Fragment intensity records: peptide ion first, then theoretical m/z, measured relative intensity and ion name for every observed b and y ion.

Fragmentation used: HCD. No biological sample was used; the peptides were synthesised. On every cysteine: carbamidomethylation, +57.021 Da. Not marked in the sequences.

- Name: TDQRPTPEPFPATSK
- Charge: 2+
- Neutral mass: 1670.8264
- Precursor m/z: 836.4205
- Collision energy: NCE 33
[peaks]
147.11:18 <y1>
234.14:33 <y2>
335.19:40 <y3>
406.23:5 <y4>
463.22:5 <b8++>
501.24:21 <b4>
503.28:100 <y5>
511.75:16 <b9++>
585.28:12 <b10++>
633.81:9 <b11++>
650.35:4 <y6>
664.35:3 <y12++>
669.33:4 <b12++>
699.34:14 <b6>
728.38:79 <y13++>
747.40:29 <y7>
796.39:3 <b7>
925.44:61 <b8>
973.50:11 <y9>
1022.49:3 <b9>
1169.56:89 <b10>
1171.60:15 <y11>
1327.70:3 <y12>
1337.65:18 <b12>
1438.70:9 <b13>

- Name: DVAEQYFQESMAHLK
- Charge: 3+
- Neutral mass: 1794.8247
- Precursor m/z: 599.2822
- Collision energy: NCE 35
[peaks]
147.11:37 <y1>
215.10:100 <b2>
260.20:26 <y2>
286.14:23 <b3>
397.26:45 <y3>
415.18:8 <b4>
468.29:31 <y4>
545.77:8 <y9++>
599.33:83 <y5>
627.30:10 <y10++>
686.37:58 <y6>
691.33:7 <y11++>
706.30:7 <b6>
791.37:14 <y13++>
815.41:71 <y7>
943.47:53 <y8>
1090.54:76 <y9>
1253.60:32 <y10>

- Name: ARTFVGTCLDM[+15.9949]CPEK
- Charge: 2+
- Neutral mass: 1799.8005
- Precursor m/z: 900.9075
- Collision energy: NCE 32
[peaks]
147.11:22 <y1>
228.15:5 <b2>
276.16:7 <y2>
373.21:100 <y3>
476.26:6 <b4>
533.24:22 <y4>
575.33:26 <b5>
632.35:6 <b6>
680.27:35 <y5>
733.40:12 <b7>
893.43:15 <b8>
1006.51:15 <b9>
1121.54:94 <b10>
1226.48:6 <y10>
1268.58:16 <b11>
1428.61:17 <b12>

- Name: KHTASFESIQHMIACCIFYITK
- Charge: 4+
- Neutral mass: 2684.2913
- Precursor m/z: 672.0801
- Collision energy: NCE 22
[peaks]
147.11:9 <y1>
248.16:15 <y2>
336.19:5 <y5++>
401.20:7 <b7++>
466.56:5 <b12+++>
472.75:7 <y7++>
524.31:19 <y4>
527.93:13 <b14+++>
552.76:13 <y8++>
581.28:11 <b15+++>
588.28:5 <y9++>
671.38:100 <y5>
699.34:12 <b12++>
755.88:34 <b13++>
784.46:34 <y6>
791.40:47 <b14++>
871.41:30 <b15++>
899.45:8 <y14++>
944.49:23 <y7>
951.43:42 <b16++>
1007.48:6 <y16++>
1175.56:7 <y9>

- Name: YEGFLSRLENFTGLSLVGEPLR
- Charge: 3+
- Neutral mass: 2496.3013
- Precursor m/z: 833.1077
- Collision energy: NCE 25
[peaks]
175.12:4 <y1>
293.11:18 <b2>
335.70:2 <y6++>
350.13:6 <b3>
385.26:21 <y3>
392.24:2 <y7++>
435.76:2 <y8++>
492.30:2 <y9++>
497.20:2 <b4>
514.30:15 <y4>
520.81:1 <y10++>
548.28:2 <b9++>
571.32:100 <y5>
605.30:6 <b10++>
610.29:2 <b5>
670.39:70 <y6>
678.83:7 <b11++>
701.89:1 <y13++>
729.36:11 <b12++>
757.87:17 <b13++>
783.47:26 <y7>
814.41:14 <b14++>
853.42:2 <b7>
857.93:18 <b15++>
870.50:47 <y8>
914.47:5 <b16++>
944.52:6 <y17++>
964.00:6 <b17++>
966.50:3 <b8>
983.59:6 <y9>
992.51:2 <b18++>
1001.06:8 <y18++>
1040.61:21 <y10>
1057.03:1 <b19++>
1074.59:2 <y19++>
1095.55:5 <b9>
1103.10:21 <y20++>
1141.66:9 <y11>
1167.63:2 <y21++>
1209.59:4 <b10>
1288.73:1 <y12>
1356.66:4 <b11>
1402.77:1 <y13>
1457.71:3 <b12>
1514.73:3 <b13>
1627.81:2 <b14>
1714.84:1 <b15>

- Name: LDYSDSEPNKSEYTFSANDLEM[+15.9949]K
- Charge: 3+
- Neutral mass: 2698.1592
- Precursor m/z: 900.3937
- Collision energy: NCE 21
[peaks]
147.11:6 <y1>
229.12:16 <b2>
294.15:13 <y2>
392.18:7 <b3>
423.19:12 <y3>
462.21:3 <y8++>
479.21:8 <b4>
535.74:14 <y9++>
536.27:12 <y4>
586.27:9 <y10++>
594.24:9 <b5>
618.77:3 <b11++>
651.30:9 <y5>
667.80:10 <y11++>
683.29:16 <b12++>
764.83:20 <b13++>
765.34:51 <y6>
810.32:24 <b7>
815.35:40 <b14++>
836.38:40 <y7>
839.89:3 <y14++>
888.88:13 <b15++>
923.41:100 <y8>
932.40:16 <b16++>
945.43:46 <y16++>
967.92:4 <b17++>
1009.95:5 <y17++>
1053.47:16 <y18++>
1070.48:42 <y9>
1110.98:16 <y19++>
1154.50:18 <y20++>
1171.53:20 <y10>
1203.52:3 <b21++>
1236.03:14 <y21++>
1236.54:21 <b11>
1334.59:11 <y11>
1365.58:16 <b12>
1528.64:9 <b13>
1629.69:5 <b14>